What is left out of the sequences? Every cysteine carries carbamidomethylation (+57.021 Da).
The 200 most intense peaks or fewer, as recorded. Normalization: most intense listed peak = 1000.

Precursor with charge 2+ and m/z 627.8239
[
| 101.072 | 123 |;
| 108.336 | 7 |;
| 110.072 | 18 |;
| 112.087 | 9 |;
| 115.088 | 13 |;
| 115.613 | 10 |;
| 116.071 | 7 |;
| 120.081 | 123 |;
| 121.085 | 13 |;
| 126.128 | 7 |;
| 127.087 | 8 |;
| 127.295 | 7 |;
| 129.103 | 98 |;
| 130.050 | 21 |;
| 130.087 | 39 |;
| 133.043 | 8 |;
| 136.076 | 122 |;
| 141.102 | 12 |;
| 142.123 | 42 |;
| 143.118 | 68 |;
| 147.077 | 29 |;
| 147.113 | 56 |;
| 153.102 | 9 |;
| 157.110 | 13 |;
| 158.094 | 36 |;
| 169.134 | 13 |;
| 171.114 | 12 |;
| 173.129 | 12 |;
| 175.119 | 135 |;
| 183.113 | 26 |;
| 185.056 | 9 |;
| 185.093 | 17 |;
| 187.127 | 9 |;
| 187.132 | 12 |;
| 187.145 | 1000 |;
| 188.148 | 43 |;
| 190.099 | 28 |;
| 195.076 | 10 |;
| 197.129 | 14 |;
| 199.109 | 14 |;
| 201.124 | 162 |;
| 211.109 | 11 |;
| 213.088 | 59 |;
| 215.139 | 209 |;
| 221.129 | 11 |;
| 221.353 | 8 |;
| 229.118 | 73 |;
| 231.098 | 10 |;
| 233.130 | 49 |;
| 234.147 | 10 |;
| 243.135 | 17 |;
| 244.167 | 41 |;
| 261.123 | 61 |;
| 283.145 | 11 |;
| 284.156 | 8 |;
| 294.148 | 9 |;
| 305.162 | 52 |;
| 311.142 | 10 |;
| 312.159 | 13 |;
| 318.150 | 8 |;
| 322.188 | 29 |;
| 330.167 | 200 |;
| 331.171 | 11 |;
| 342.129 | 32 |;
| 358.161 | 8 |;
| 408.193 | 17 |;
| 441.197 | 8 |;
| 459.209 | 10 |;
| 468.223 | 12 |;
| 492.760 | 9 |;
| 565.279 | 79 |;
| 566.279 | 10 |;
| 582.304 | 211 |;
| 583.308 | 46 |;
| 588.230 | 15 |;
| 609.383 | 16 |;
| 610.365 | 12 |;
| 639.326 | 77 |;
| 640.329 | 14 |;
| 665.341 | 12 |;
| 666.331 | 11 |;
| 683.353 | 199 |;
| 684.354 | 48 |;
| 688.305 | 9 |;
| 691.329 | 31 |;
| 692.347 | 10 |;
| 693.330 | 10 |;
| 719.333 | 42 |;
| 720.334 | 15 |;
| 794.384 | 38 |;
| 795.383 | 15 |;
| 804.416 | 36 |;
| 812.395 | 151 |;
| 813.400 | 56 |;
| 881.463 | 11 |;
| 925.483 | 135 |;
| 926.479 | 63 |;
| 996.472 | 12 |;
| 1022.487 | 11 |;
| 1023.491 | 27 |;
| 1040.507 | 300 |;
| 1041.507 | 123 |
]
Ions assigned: R-NH3 immonium (112.087) | F immonium (120.081) | F immonium 13C (121.085) | Y immonium (136.076) | y1-H2O (157.110) | y1-NH3 (158.094) | int. TP-CO (171.114) | y1 (175.119) | a2 (187.145) | a2 13C (188.148) | b2-H2O (197.129) | int. TP (199.109) | int. LD-CO (201.124) | int. ET-H2O (213.088) | b2 (215.139) | int. LD (229.118) | int. ET (231.098) | int. PY-CO (233.130) | int. LE (243.135) | int. PY (261.123) | int. YF-CO (283.145) | y2-NH3 (305.162) | int. YF (311.142) | b3-H2O (312.159) | y2 (322.188) | b3 (330.167) | b3 13C (331.171) | int. DLE (358.161) | int. PYF (408.193) | int. DLET (459.209) | y3-NH3 (468.223) | y4-NH3 (565.279) | y4-NH3 13C (566.279) | y4 (582.304) | y4 13C (583.308) | y5-H2O (665.341) | y5-NH3 (666.331) | y5 (683.353) | y5 13C (684.354) | y6-H2O (794.384) | y6-H2O 13C (795.383) | y6 (812.395) | y6 13C (813.400) | y7 (925.483) | y7 13C (926.479) | y8-H2O (1022.487) | y8 (1040.507) | y8 13C (1041.507)
Peptide matches:
1. TLDLETPYFR (99%)
Theoretical neutral mass: 1253.6292 Da
Precursor error: +3.2 ppm
Bonds covered: 7 of 9
Precursor neutral mass: 1253.633 Da
Termini: one end was not made by the enzyme
Stretches of unproven order: T1-L2, P7-Y8

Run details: The peptides come from proteins digested with trypsin. Run on Q Exactive, fragmented with HCD.